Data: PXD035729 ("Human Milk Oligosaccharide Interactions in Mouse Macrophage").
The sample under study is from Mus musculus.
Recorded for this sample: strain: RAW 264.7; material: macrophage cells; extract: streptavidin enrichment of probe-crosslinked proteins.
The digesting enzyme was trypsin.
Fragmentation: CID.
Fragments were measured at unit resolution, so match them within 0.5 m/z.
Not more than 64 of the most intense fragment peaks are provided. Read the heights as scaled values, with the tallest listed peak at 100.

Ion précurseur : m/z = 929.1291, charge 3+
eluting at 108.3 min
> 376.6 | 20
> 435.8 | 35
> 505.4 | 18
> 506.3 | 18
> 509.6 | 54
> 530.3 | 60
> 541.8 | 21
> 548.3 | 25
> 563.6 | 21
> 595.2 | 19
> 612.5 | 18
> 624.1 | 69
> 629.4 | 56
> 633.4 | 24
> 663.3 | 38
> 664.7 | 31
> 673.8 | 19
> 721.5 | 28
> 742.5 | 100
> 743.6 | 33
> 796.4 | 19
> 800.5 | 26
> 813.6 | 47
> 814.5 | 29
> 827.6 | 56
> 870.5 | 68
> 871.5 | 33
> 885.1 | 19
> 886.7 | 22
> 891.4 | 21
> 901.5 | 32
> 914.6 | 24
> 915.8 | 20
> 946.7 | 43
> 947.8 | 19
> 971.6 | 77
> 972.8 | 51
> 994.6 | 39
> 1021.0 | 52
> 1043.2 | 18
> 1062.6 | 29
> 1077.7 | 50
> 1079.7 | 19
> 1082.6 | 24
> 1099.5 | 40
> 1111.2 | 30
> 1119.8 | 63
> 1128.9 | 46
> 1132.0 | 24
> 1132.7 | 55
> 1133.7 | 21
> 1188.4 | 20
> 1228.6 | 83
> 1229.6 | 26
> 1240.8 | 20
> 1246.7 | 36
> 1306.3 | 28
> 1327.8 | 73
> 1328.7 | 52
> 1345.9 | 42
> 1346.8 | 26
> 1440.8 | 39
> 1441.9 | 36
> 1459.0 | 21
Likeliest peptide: (tmt)-NADVIAGFDGGVIVEQGNHDELMR
Estimated confidence: 0.99
Modifications: a TMT 6/10/11-plex tag on the N-terminus; Elemental formula: C116[13C]4H190N33[15N]O40S; Theoretical neutral mass: 2784.3704 Da; Mass error: -1.8 ppm; Intensity explained: 59%; Bond coverage: 19 of 23; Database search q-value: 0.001; Measured neutral mass: 2784.365 Da
Annotation: 530.3 b3, 548.3 y4, 612.5 b4-17, 629.4 b4, 663.3 y5, 673.8 b12(2+), 742.5 b5, 743.6 b5 M+1, 800.5 y6, 813.6 b6, 814.5 b6 M+1, 827.6 y15(2+), 870.5 b7, 871.5 b7 M+1, 885.1 y16(2+), 914.6 y7, 971.6 y8, 1082.6 y9-17, 1099.5 y9, 1119.8 b20(2+), 1128.9 y21(2+), 1132.7 b9, 1133.7 b9 M+1, 1228.6 y10, 1240.8 b22(2+), 1246.7 b11, 1306.3 b23(2+), 1327.8 y11, 1328.7 y11 M+1, 1440.8 y12, 1441.9 y12 M+1, 1459.0 b13